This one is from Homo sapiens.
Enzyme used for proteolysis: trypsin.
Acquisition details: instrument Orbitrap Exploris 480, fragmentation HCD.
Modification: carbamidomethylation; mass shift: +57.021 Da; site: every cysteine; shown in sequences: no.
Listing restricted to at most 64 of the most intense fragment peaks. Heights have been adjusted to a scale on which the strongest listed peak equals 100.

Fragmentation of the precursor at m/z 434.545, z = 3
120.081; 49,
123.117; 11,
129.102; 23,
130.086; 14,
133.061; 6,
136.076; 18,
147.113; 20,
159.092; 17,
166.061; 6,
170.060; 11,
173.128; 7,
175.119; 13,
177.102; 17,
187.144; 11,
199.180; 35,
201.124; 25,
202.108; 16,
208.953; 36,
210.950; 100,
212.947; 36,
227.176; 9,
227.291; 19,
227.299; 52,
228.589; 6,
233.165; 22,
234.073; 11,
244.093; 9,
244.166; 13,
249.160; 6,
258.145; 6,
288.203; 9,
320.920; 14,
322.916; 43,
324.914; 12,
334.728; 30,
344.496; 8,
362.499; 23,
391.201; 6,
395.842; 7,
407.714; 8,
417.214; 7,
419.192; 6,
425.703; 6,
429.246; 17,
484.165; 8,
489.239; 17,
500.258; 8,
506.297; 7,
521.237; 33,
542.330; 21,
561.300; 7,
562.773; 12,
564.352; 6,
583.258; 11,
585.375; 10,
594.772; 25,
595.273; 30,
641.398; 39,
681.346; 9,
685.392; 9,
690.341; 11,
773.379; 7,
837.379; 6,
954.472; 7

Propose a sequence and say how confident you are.
  IFGFM(ox)EEERK (99%)

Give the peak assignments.
147.113 is y1 | 561.300 is y4 | 690.341 is y5 | 837.379 is y6 | 419.192 is y6++ | 521.237 is y8++ | 594.772 is y9++ | 129.102 is y1-H2O | 130.086 is y1-NH3 | 773.379 is y6-CH4SO | 489.239 is y8-CH4SO++ | 562.773 is y9-CH4SO++ | 233.165 is a2 | 120.081 is imm(F) | 595.273 is y9++ iso1